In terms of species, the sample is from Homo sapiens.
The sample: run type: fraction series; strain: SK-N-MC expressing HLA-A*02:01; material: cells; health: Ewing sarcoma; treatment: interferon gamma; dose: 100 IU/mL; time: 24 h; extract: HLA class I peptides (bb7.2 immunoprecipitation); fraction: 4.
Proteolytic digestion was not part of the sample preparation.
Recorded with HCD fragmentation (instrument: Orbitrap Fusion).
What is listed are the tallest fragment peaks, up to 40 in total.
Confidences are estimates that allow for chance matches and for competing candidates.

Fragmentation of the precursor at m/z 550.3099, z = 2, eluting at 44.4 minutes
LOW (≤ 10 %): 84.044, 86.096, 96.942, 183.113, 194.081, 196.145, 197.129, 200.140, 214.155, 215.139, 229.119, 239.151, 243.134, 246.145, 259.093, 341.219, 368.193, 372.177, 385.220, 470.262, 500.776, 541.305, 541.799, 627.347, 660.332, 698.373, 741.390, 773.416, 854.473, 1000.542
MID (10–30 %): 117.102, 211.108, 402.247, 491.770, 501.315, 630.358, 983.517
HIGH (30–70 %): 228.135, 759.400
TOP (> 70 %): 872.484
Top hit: VQIEEVRQV - 99%
PTMs: none; Calculated monoisotopic mass: 1098.6033 Da; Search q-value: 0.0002; Source protein: Interleukin enhancer-binding factor 2 (ILF2, Q12905); Position in protein: 97-105; Stretches of unproven order: none
Matched peaks: 246.145 [y2] | 402.247 [y3] | 501.315 [y4] | 630.358 [y5] | 759.400 [y6] | 872.484 [y7] | 1000.542 [y8] | 500.776 [y8(2+)] | 228.135 [b2] | 341.219 [b3] | 470.262 [b4] | 698.373 [b6] | 854.473 [b7] | 491.770 [b8(2+)] | 229.119 [y2-NH3] | 385.220 [y3-NH3] | 741.390 [y6-H2O] | 983.517 [y8-NH3] | 211.108 [b2-NH3] | 200.140 [a2] | 541.305 [p-H2O(2+)] | 541.799 [p-NH3(2+)] | 215.139 [int(IE-CO)] | 243.134 [int(IE)] | 259.093 [int(EE)] | 372.177 [int(IEE)] | 84.044 [Imm-E-H2O] | 86.096 [Imm-L/I]